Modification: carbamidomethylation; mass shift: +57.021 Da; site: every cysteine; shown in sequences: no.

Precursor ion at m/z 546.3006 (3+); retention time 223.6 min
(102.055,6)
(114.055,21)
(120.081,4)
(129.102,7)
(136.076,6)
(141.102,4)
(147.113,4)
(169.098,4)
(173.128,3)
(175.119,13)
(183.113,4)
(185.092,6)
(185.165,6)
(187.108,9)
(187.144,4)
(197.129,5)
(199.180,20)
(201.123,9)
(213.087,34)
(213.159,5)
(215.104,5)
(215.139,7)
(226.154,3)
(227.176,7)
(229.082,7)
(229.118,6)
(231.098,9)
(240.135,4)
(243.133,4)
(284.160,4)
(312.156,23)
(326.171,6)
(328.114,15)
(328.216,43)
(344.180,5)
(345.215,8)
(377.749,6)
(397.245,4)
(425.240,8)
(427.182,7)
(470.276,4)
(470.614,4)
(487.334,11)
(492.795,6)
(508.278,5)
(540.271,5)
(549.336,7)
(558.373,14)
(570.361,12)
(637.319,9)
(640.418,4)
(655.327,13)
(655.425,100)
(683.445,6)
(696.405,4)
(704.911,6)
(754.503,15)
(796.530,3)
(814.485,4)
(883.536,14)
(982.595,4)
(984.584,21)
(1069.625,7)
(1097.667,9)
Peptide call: [Acetyl]-ADPDVLTEVPAALKR
Confidence in the match: secure, 99%
Mods: acetylation on the N-terminus | Monoisotopic mass: 1635.8832 Da | Error: -2.0 ppm | Explained intensity: 76% | Protein: General transcription factor IIE subunit 1 (GTF2E1, P29083) | Organism: Homo sapiens | Measured neutral mass: 1635.880 Da | Order not fixed by the main ion series: P3-V5, A12-K14
Assignments:
655.425  y6
328.216  y6^2
213.087  int. DP
312.156  int. PDV
984.584  y9
114.055  b1
328.114  int. DPD
883.536  y8
558.373  y5
655.327  int. PDVLTE
175.119  y1
487.334  y4
201.123  int. EV-CO
187.108  int. DV-CO
231.098  int. TE
1097.667  y10
425.240  int. PDVL
549.336  y10^2
229.082  b2
215.139  int. LT
427.182  int. DPDV
185.092  int. DP-CO
185.165  int. VL-CO
229.118  int. EV
492.795  y9^2
102.055  E immonium
326.171  int. EVP
704.911  y13^2
377.749  y7^2
215.104  int. DV
197.129  int. VP
213.159  int. VL
344.180  int. LTE
696.405  y13-NH3^2
187.144  int. LT-CO
169.098  int. PA
141.102  int. PA-CO
240.135  int. PAA
470.614  y13^3 M+1
470.276  y13^3

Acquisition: Sample species: Homo sapiens. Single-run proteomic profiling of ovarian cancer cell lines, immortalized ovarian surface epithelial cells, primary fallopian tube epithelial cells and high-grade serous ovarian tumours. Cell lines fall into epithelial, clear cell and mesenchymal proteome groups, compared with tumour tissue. Experimental condition: material: cell line; strain: PEO1. Protein cleavage by trypsin. The fragments were produced by HCD.